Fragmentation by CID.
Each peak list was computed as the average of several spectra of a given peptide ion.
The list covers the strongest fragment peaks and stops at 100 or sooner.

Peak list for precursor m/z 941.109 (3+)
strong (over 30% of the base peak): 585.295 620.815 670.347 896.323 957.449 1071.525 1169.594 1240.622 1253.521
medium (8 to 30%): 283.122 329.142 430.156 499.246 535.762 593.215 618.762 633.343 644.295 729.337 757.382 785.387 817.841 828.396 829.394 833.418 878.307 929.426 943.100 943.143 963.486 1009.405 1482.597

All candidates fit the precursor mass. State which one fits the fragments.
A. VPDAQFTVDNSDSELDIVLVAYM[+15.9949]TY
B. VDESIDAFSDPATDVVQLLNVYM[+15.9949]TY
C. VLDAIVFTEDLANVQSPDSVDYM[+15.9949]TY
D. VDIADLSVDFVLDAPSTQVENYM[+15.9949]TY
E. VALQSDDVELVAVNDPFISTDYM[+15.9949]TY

VALQSDDVELVAVNDPFISTDYM[+15.9949]TY, candidate E. Ion matches (b and y): 3 for A, 3 for B, 4 for C, 3 for D and 12 for E.

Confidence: firm, 99%
Identified fragments:
- 283.12: y2
- 329.14: int. VND
- 430.16: y3
- 593.22: y4
- 729.34: b7
- 828.40: b8
- 878.31: y7-H2O
- 896.32: y7
- 957.45: b9
- 1009.41: y8
- 1169.59: b11
- 1240.62: b12
- 1253.52: y10
- 1482.60: y12